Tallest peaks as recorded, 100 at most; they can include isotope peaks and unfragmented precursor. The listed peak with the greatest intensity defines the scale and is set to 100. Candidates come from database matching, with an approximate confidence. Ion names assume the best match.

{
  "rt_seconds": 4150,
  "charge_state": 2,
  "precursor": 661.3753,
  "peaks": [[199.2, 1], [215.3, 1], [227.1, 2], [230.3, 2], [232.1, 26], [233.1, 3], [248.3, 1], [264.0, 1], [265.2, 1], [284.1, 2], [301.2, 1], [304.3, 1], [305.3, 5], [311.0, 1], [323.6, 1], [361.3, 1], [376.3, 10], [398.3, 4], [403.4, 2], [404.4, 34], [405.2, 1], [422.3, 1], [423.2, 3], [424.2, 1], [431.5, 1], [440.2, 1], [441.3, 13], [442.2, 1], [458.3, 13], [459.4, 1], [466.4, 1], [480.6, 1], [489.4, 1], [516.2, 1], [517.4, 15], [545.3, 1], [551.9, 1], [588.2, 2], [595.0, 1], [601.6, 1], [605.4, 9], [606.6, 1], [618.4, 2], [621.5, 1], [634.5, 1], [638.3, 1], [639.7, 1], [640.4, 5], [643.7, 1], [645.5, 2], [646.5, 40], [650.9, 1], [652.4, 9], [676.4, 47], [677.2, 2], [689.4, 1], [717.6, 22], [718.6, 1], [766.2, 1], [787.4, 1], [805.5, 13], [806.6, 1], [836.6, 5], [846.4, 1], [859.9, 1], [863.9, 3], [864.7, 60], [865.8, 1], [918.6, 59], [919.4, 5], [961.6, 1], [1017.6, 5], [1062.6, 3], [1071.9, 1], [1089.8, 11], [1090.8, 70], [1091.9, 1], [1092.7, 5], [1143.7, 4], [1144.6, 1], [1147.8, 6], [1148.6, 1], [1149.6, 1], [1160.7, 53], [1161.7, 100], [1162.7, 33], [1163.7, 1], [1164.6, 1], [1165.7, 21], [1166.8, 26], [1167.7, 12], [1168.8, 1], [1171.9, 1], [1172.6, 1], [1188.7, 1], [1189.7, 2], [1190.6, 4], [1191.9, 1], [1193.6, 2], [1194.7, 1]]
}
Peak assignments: 232.1: y2; 458.3: y4; 605.4: y5; 676.4: y6; 805.5: y7; 918.6: y8; 404.4: b1; 517.4: b2; 646.5: b3; 717.6: b4; 864.7: b5; 1090.8: b7; 1147.8: b8; 441.3: y4-NH3; 376.3: a1; 836.6: a5; 1062.6: a7; 652.4: parent-H2O^2; 405.2: b1 13C; 442.2: y4-NH3 13C; 459.4: y4 13C; 677.2: y6 13C; 718.6: b4 13C; 806.6: y7 13C; 865.8: b5 13C; 919.4: y8 13C; 1091.9: b7 13C; 1148.6: b8 13C
Proposed peptide: [TMTpro]-VLEAFPEGR
Probability: 0.99
PTMs: a TMTpro tag on the N-terminus
Chemical formula: C54[13C]7H97N13[15N]2O17
Explained intensity: 57%
Bonds covered: 7 of 8
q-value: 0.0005
Protein: Phosphoenolpyruvate-protein phosphotransferase (ptsP, A0A5P2B0R5)
Residues: 313-321
Organism: Streptomyces venezuelae

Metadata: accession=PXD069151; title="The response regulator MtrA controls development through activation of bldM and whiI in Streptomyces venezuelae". The biological material was derived from Streptomyces venezuelae. Mycelium from 5-day agar colonies lysed (SDS, French press, boiling), methanol/chloroform precipitated, trypsin digested, TMT16plex (12 channels) labelled, pooled, high-pH reversed-phase fractionated, analysed on Orbitrap Eclipse with RTS. Sample conditions: strain: NRRL B-65442; material: mycelium from agar colonies; time: 5 days; mixed channels: wild type and mtrA deletion, each on MYM agar and R2YE agar; genome: NZ_CP018074.1. Digestion of the proteins employed trypsin. Acquisition details: instrument Orbitrap Eclipse, fragmentation CID. Expect fragment mass errors of up to 0.5 m/z.